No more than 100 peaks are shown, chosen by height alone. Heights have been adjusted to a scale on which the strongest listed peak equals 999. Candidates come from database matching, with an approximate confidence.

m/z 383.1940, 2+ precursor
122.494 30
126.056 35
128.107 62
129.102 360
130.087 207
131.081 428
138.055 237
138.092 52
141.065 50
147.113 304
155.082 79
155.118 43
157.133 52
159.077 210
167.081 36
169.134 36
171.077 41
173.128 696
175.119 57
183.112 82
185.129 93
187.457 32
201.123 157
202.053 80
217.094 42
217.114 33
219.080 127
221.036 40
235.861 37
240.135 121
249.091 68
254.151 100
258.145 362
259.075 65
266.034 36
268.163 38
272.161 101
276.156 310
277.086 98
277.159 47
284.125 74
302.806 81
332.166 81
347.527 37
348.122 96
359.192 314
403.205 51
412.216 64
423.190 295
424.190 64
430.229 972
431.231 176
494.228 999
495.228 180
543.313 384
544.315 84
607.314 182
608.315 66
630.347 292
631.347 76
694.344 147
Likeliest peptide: ASIAM[+15.9949]EK
How sure: 99%
Other contenders: none in contention
Molecular formula: C31H56N8O12S | Precursor mass error: -0.5 ppm | Backbone bonds with an ion: 6 of 6 | Protein match: Large ribosomal subunit protein uL23 (rplW, B4F1I6) | Species: Proteus mirabilis
Marked peaks: 494.228 is y4; 430.229 is y4-CH4SO; 173.128 is internal-SI-CO; 131.081 is a2; 543.313 is y5-CH4SO; 258.145 is y2-H2O; 129.102 is y1-H2O; 359.192 is y3-CH4SO; 276.156 is y2; 147.113 is y1; 423.190 is y3; 630.347 is y6-CH4SO; 159.077 is b2; 130.087 is y1-NH3; 607.314 is y5; 495.228 is y4 13C; 431.231 is y4-CH4SO 13C; 201.123 is internal-SI; 694.344 is y6; 219.080 is internal-AM[+15.9949]; 272.161 is b3; 254.151 is b3-H2O; 277.086 is internal-M[+15.9949]E; 348.122 is internal-AM[+15.9949]E; 185.129 is internal-IA; 544.315 is y5-CH4SO 13C; 183.112 is internal-SI-H2O; 332.166 is internal-IAM[+15.9949]; 631.347 is y6-CH4SO 13C; 249.091 is internal-M[+15.9949]E-CO; 608.315 is y5 13C; 259.075 is internal-M[+15.9949]E-H2O; 424.190 is y3 13C; 157.133 is internal-IA-CO; 141.065 is b2-H2O; 277.159 is y2 13C

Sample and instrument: Species in the dataset: Candida albicans and Proteus mirabilis HI4320. Sample conditions: strain: HI4320; medium: KBM cell culture medium; treatment: none (unconditioned medium); time: 5 h. For digestion, trypsin was used. Tandem mass spectra were obtained on Q Exactive HF.